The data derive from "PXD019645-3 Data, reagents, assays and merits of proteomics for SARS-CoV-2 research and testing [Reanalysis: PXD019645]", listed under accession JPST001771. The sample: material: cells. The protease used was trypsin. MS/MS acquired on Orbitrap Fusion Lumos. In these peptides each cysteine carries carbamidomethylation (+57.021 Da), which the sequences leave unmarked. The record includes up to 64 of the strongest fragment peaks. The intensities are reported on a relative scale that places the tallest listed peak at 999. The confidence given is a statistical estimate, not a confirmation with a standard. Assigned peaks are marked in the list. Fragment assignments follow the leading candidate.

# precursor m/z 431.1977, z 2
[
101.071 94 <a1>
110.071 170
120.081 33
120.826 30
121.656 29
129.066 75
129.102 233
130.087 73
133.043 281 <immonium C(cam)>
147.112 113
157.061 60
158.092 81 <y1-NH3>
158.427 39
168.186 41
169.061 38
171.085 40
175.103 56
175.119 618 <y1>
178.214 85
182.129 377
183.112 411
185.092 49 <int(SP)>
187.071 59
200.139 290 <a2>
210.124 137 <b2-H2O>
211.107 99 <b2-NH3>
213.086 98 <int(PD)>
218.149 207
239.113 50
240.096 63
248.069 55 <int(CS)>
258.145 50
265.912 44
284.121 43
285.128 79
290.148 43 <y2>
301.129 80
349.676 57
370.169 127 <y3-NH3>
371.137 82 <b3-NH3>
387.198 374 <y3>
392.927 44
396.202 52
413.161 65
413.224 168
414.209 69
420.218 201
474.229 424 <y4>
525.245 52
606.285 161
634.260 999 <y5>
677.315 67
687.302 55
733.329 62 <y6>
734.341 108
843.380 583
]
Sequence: QVCSPDR
Assignment confidence: 0.99
Next best: none
Modified residues: only the fixed ones | Calculated mass: 860.3811 Da | Mass error: -0.2 ppm | Intensity explained: 48% | Bonds covered: 6 of 6 | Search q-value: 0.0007 | Residues the ladder does not order: none